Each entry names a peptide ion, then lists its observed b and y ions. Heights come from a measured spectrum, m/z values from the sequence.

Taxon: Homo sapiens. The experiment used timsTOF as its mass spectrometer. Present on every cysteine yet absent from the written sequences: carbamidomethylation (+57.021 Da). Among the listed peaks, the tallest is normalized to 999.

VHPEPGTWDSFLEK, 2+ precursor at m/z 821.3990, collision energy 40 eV
mz:237.135 abundance:744 id:b2
mz:334.187 abundance:735 id:b3
mz:389.239 abundance:323 id:y3
mz:536.308 abundance:793 id:y4
mz:623.340 abundance:568 id:y5
mz:738.367 abundance:725 id:y6
mz:924.446 abundance:999 id:y7
mz:1019.458 abundance:676 id:b9
mz:1106.490 abundance:920 id:b10
mz:1179.568 abundance:529 id:y10
mz:1405.663 abundance:823 id:y12

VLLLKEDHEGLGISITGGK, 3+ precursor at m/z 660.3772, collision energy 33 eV
mz:261.156 abundance:315 id:y3
mz:326.244 abundance:250 id:b3
mz:362.203 abundance:387 id:y4
mz:439.328 abundance:404 id:b4
mz:474.779 abundance:511 id:b8^2+
mz:475.287 abundance:999 id:y5
mz:539.301 abundance:387 id:b9^2+
mz:562.320 abundance:422 id:y6
mz:567.811 abundance:541 id:b10^2+
mz:584.820 abundance:630 id:y12^2+
mz:624.353 abundance:624 id:b11^2+
mz:642.333 abundance:719 id:y13^2+
mz:652.864 abundance:458 id:b12^2+
mz:675.404 abundance:987 id:y7
mz:706.854 abundance:874 id:y14^2+
mz:709.406 abundance:190 id:b13^2+
mz:732.425 abundance:589 id:y8
mz:770.902 abundance:220 id:y15^2+
mz:811.492 abundance:339 id:b7
mz:827.444 abundance:910 id:y16^2+
mz:845.509 abundance:131 id:y9
mz:883.986 abundance:363 id:y17^2+
mz:902.531 abundance:464 id:y10
mz:940.528 abundance:297 id:y18^2+
mz:948.551 abundance:202 id:b8
mz:1031.573 abundance:220 id:y11
mz:1283.659 abundance:321 id:y13

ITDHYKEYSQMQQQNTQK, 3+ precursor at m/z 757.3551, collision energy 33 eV
mz:376.219 abundance:698 id:y3
mz:569.264 abundance:507 id:b9^2+
mz:618.321 abundance:71 id:y5
mz:756.841 abundance:777 id:y12^2+
mz:758.383 abundance:999 id:b6
mz:826.872 abundance:579 id:b13^2+
mz:874.438 abundance:174 id:y7
mz:998.447 abundance:309 id:b16^2+
mz:1005.478 abundance:309 id:y8
mz:1220.569 abundance:420 id:y10

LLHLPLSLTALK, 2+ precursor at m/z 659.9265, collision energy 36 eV
mz:364.234 abundance:882 id:b3
mz:687.455 abundance:999 id:b6
mz:774.487 abundance:457 id:b7
mz:842.535 abundance:574 id:y8
mz:955.619 abundance:701 id:y9

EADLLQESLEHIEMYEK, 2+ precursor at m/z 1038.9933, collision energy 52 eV
mz:316.114 abundance:977 id:b3
mz:429.198 abundance:945 id:b4
mz:439.219 abundance:521 id:y3
mz:542.282 abundance:999 id:b5
mz:570.259 abundance:500 id:y4
mz:699.302 abundance:521 id:y5
mz:799.383 abundance:261 id:b7
mz:812.386 abundance:825 id:y6
mz:949.445 abundance:130 id:y7
mz:1191.571 abundance:250 id:y9
mz:1278.604 abundance:586 id:y10
mz:1407.646 abundance:315 id:y11